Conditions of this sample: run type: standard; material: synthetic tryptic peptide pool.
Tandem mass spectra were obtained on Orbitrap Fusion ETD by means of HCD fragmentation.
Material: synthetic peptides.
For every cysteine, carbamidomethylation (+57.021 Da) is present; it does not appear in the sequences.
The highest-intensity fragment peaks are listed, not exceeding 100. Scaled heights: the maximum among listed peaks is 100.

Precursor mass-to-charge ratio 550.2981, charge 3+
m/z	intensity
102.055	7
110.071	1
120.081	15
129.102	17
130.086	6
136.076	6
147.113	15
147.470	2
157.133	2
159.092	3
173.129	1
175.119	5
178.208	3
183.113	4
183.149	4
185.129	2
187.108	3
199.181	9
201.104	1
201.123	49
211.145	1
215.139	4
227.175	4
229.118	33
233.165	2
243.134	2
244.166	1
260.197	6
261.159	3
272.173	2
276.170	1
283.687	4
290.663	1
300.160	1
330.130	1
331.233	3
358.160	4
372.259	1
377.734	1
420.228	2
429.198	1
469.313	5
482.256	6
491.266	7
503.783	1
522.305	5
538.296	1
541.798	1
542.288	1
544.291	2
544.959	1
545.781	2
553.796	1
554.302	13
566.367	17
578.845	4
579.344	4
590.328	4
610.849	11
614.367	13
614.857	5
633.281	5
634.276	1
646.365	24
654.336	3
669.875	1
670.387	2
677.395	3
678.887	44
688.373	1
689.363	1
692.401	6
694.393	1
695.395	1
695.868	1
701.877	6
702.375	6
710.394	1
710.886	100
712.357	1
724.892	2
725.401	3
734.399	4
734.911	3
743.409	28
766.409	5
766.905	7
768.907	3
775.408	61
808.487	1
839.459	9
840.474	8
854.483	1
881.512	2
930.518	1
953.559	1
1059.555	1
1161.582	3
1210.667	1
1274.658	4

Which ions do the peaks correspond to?
147.113 [y1]; 260.197 [y2]; 331.233 [y3]; 491.266 [y4]; 590.328 [y5]; 503.783 [y8^2]; 554.302 [y9^2]; 610.849 [y10^2]; 646.365 [y11^2]; 710.886 [y12^2]; 775.408 [y13^2]; 229.118 [b2]; 358.160 [b3]; 429.198 [b4]; 542.288 [b5]; 1059.555 [b9]; 129.102 [y1-18]; 130.086 [y1-17]; 522.305 [y9-64^2]; 578.845 [y10-64^2]; 614.367 [y11-64^2]; 678.887 [y12-64^2]; 701.877 [y12-18^2]; 702.375 [y12-17^2]; 743.409 [y13-64^2]; 766.409 [y13-18^2]; 201.123 [a2]; 544.291 [prec-18^3]; 157.133 [int. AI-28]; 185.129 [int. AI]; 215.139 [int. IT]; 330.130 [int. EEA]; 102.055 [imm. E]; 579.344 [y10-64^2+i]; 766.905 [y13-18^2+i]

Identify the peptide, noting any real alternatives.
VEEAITRM[Oxidation]LVCALK
Estimated confidence: almost certain

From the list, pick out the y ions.
y1, y2, y3, y4, y5, y8, y9, y10, y11, y12 and y13.

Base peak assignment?
That peak, m/z 710.886, is y12^2: the last 12 residues (EAITRMLVCALK), charge 2+.

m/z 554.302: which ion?
m/z 554.302 is due to y9^2, that is, the last 9 residues (TRMLVCALK), charge 2+.